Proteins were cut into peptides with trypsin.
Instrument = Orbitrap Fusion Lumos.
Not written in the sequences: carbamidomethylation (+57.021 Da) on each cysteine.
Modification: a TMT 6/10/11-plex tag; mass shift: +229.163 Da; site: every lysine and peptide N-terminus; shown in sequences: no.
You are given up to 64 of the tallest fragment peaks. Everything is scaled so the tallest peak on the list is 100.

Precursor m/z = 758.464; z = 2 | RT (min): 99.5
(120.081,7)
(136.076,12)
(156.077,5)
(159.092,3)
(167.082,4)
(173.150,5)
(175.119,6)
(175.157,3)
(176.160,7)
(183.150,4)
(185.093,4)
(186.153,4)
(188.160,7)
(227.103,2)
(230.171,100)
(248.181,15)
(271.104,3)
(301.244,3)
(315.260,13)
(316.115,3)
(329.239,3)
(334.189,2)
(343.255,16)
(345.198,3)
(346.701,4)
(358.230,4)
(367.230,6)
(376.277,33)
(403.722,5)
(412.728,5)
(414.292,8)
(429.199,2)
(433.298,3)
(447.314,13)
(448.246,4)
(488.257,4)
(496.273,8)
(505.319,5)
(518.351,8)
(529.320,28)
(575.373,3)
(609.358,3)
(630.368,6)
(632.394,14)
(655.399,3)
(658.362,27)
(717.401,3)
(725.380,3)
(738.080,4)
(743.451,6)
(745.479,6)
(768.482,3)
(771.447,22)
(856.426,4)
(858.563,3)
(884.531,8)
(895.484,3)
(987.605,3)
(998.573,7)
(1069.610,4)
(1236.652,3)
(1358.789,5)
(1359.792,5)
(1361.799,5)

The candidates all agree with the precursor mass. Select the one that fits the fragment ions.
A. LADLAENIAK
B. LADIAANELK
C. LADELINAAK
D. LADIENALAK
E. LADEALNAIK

Answer: C (LADELINAAK).

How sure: secure
Annotated peaks:
* 230.171 = cleaved tag
* 376.277 = y(1)
* 529.320 = b(3)
* 658.362 = b(4)
* 771.447 = b(5)
* 343.255 = b(1)
* 632.394 = y(4)
* 315.260 = a(1)
* 447.314 = y(2)
* 884.531 = b(6)
* 414.292 = b(2)
* 518.351 = y(3)
* 998.573 = b(7)
* 743.451 = a(5)
* 630.368 = a(4)
* 745.479 = y(5)
* 1069.610 = b(8)
* 987.605 = y(7)
* 858.563 = y(6)
* 316.115 = ADE internal
* 429.199 = ADEL internal